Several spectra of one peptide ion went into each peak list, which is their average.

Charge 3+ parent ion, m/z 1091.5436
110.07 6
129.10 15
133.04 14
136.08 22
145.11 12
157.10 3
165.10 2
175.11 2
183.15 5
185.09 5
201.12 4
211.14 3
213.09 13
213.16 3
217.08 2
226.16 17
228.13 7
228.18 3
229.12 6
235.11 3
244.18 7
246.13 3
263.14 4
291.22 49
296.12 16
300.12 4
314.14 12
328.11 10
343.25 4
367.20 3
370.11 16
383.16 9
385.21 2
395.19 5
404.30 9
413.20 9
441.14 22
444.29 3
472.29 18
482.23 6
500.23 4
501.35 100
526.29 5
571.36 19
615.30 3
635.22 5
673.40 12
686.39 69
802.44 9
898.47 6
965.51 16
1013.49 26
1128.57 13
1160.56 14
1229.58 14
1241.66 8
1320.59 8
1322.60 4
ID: [iTRAQ4plex]-VVEVDPDDFC[Carbamidomethyl]IVSPDTVIYYEGDPIK[iTRAQ4plex] (confidence 0.99)
Modifications: an iTRAQ 4-plex tag on the N-terminus, carbamidomethylation on C10 and an iTRAQ 4-plex tag on K26 | Calculated mass: 3271.6090 Da | Order not fixed by the main ion series: P6-D7, I11-V17, G22-D23
Explained peaks: y_1 = 291.22, y_2 = 404.30, y_3 = 501.35, y_5 = 673.40, y_6 = 802.44, y_7 = 965.51, y_8 = 1128.57, y_9 = 1241.66, b_1 = 244.18, b_2 = 343.25, b_3 = 472.29, b_4 = 571.36, b_5 = 686.39, b_7 = 898.47, b_8 = 1013.49, b_9 = 1160.56, b_10 = 1320.59, a_3 = 444.29, internal SP-CO = 157.10, internal PI-CO = 183.15, internal SP = 185.09, internal TV = 201.12, internal PI = 211.14, internal DP = 213.09, internal IV = 213.16, internal DT = 217.08, internal VE = 229.12, internal PDT-H2O = 296.12, internal SPD = 300.12, internal PDT = 314.14, internal DPD = 328.11, internal PDTV = 413.20, internal PDTVI = 526.29, internal PDDFC[Carbamidomethyl] = 635.22, imm(C(cam)) = 133.04, imm(Y) = 136.08, cleaved tag = 145.11

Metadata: Derived from Plasmodium falciparum. Fragmentation = HCD.